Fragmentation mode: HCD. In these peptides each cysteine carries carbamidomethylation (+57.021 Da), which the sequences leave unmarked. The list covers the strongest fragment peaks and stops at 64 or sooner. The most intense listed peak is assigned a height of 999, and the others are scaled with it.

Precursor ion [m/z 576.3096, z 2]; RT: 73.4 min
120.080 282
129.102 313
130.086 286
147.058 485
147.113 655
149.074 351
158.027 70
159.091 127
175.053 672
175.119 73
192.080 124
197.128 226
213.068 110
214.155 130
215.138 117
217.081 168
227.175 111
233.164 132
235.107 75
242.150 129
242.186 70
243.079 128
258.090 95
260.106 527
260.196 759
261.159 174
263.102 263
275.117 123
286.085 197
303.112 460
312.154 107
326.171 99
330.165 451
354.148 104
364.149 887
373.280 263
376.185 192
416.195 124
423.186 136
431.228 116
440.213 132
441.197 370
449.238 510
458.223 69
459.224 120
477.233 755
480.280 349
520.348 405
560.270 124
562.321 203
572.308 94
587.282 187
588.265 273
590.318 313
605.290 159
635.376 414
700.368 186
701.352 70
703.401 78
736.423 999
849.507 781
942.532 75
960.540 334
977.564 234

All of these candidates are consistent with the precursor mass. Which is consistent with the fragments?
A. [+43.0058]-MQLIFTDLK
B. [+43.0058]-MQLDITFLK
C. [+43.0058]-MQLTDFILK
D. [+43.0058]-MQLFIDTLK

C: [+43.0058]-MQLTDFILK. b and y ions that find a matching peak: 8 for A, 8 for B, 11 for C and 8 for D.

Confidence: 99%
Peak identities: 120.08 is imm F, 129.10 is y1-H2O, 130.09 is y1-NH3, 147.06 is a1, 147.11 is y1, 175.05 is b1, 197.13 is internal LT-H2O, 214.16 is internal QL-CO, 215.14 is internal LT, 217.08 is internal TD, 227.18 is internal IL, 233.16 is internal FI-CO, 235.11 is internal DF-CO, 242.15 is internal QL, 242.19 is y2-H2O, 260.20 is y2, 261.16 is internal FI, 263.10 is internal DF, 275.12 is a2, 286.09 is b2-NH3, 303.11 is b2, 312.15 is internal LTD-H2O, 330.17 is internal LTD, 364.15 is internal TDF, 373.28 is y3, 376.19 is internal DFI, 416.20 is b3, 458.22 is internal QLTD, 477.23 is internal LTDF, 480.28 is y8-H2O^2+, 520.35 is y4, 635.38 is y5, 736.42 is y6, 849.51 is y7, 960.54 is y8-NH3, 977.56 is y8